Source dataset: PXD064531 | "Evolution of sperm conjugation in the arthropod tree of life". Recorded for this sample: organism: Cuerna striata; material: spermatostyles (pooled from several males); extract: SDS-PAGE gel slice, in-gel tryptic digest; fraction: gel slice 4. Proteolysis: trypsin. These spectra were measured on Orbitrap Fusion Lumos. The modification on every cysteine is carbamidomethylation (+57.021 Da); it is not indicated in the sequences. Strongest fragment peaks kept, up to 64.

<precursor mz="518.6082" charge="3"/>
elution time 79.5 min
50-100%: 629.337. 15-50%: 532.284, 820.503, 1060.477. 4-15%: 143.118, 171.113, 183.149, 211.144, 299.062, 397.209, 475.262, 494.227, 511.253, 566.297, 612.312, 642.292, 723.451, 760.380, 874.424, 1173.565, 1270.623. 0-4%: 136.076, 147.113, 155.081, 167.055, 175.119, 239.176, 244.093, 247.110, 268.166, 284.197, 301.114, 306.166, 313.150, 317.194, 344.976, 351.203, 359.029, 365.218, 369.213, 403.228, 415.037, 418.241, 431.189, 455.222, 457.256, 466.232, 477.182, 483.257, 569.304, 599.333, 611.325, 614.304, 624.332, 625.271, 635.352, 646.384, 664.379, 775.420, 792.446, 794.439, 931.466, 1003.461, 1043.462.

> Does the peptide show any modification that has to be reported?
No reportable modification.

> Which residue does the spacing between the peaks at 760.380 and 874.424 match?
The peaks are 114.044 apart, matching asparagine (N) with residue mass 114.043.

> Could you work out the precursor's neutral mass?
1552.803 Da = 3 × (m/z − 1.00728).

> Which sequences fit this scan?
GLIPLGENMPGGTAAR, 0.99

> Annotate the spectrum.
143.118 -> a2, 155.081 -> internal-PG, 171.113 -> b2, 175.119 -> y1, 183.149 -> internal-IP-CO, 211.144 -> internal-IP, 244.093 -> internal-EN, 268.166 -> internal-PLG, 284.197 -> b3, 301.114 -> internal-GEN, 306.166 -> y7-H2O++, 313.150 -> internal-PGGT, 317.194 -> y3, 397.209 -> internal-PLGE, 418.241 -> y4, 455.222 -> internal-PGGTAA, 457.256 -> y5-H2O, 475.262 -> y5, 511.253 -> internal-PLGEN, 532.284 -> y6, 611.325 -> y7-H2O, 612.312 -> y7-NH3, 629.337 -> y7, 642.292 -> internal-PLGENM, 760.380 -> y8, 794.439 -> b8, 874.424 -> y9, 1003.461 -> y10, 1043.462 -> y11-NH3, 1060.477 -> y11, 1173.565 -> y12, 1270.623 -> y13

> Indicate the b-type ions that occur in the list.
b2, b3 and b8.

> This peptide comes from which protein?
Cytosol aminopeptidase (g.22071, A0A1B6F9Z0, Cuerna arida), residues 350 to 365; the same sequence is also encoded elsewhere (other genes: 2).